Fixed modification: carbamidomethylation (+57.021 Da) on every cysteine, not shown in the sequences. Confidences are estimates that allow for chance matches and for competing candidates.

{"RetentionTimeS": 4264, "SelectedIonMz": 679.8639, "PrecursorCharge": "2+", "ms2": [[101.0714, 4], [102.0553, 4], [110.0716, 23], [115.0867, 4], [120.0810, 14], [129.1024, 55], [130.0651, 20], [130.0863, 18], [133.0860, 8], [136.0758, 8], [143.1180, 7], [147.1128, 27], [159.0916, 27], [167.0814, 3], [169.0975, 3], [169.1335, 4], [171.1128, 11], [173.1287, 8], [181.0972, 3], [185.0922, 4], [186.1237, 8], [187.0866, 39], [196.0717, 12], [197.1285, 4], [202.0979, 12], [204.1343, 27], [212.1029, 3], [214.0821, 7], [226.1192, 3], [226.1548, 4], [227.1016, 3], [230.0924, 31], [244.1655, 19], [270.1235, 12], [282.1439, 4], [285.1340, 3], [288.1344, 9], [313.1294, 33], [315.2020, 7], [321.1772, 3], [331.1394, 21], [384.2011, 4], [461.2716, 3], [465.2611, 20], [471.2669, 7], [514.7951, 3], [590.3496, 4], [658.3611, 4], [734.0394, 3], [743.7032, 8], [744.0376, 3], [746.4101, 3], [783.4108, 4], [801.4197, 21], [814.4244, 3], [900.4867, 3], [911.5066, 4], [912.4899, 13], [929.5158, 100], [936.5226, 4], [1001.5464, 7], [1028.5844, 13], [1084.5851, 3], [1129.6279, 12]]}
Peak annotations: y1 (147.1128) | y2 (204.1343) | y5 (461.2716) | y9 (929.5158) | y9++ (465.2611) | y10 (1028.5844) | y10++ (514.7951) | y11 (1129.6279) | b1 (230.0924) | b2 (331.1394) | y1-H2O (129.1024) | y1-NH3 (130.0863) | y2-H2O (186.1237) | y9-H2O (911.5066) | y9-NH3 (912.4899) | b2-H2O (313.1294) | a1 (202.0979) | internal GL-CO (143.1180) | internal VP-CO (169.1335) | internal GL (171.1128) | internal VP (197.1285) | internal PN (212.1029) | imm W (159.0916)
Peptide call: [Carbamyl]-WTVPNRTSGLGK (probable, 90%)
PTMs: carbamylation on the N-terminus
Formula: C59H95N19O18
Mass error: +2.2 ppm
Intensity explained: 59%
Bonds covered: 6 of 11
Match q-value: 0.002
Protein match: Villin-1 (Vil1, Q62468)
Residues the ladder does not order: P4-T7, S8-L10

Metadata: The sample analysed here came from Mus musculus. The proteins had been digested by trypsin. Tandem mass spectra were obtained by HCD.